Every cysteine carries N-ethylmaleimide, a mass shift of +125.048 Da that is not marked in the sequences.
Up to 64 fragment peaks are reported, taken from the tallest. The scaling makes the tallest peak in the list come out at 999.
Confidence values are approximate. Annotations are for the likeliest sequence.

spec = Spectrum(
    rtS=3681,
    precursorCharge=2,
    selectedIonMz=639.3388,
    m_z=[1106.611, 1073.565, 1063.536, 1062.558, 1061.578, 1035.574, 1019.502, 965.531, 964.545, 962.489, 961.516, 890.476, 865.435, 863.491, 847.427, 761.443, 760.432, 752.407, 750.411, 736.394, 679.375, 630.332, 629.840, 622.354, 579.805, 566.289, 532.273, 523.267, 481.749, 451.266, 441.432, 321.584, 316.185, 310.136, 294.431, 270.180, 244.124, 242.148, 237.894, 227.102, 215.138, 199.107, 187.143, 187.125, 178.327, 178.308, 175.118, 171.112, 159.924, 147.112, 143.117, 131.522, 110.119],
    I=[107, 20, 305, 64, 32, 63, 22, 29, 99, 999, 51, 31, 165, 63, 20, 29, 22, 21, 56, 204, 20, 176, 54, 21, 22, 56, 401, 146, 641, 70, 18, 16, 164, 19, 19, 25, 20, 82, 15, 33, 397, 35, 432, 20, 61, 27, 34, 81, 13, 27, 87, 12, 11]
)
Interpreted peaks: 175.118 (y1), 451.266 (y3), 566.289 (y4), 679.375 (y5), 736.394 (y6), 865.435 (y7), 962.489 (y8), 481.749 (y8(2+)), 1063.536 (y9), 532.273 (y9(2+)), 215.138 (b2), 316.185 (b3), 847.427 (y7-H2O), 523.267 (y9-H2O(2+)), 579.805 (y10-H2O(2+)), 187.143 (a2), 630.332 (p-H2O(2+)), 143.117 (GI-CO internal), 171.112 (GI internal), 199.107 (TP internal), 227.102 (PE internal)
Best candidate: TLTPEGIDYLR
Estimated confidence: 99%
Modifications: none
Calculated monoisotopic mass: 1276.6663 Da
Error: -2.6 ppm
Matched intensity: 79%
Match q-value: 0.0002
Observed mass: 1276.663 Da
Specificity: one end was not made by the enzyme

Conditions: The study's record names Yarrowia lipolytica and Rhodotorula toruloides. Cryomilled cells lysed in SDS, reduced, NEM-alkylated, methanol-chloroform precipitated, UPS2 spiked, LysC/trypsin digested, medium-pH reverse-phase fractionated into 24 fractions; label-free DDA on nLC-1200 with Orbitrap Fusion Lumos, 90-min gradient. Sample conditions: strain: IFO0880; material: cells; method: label-free data-dependent acquisition, Orbitrap Fusion Lumos. Proteins were proteolysed with trypsin. Fragmentation = HCD.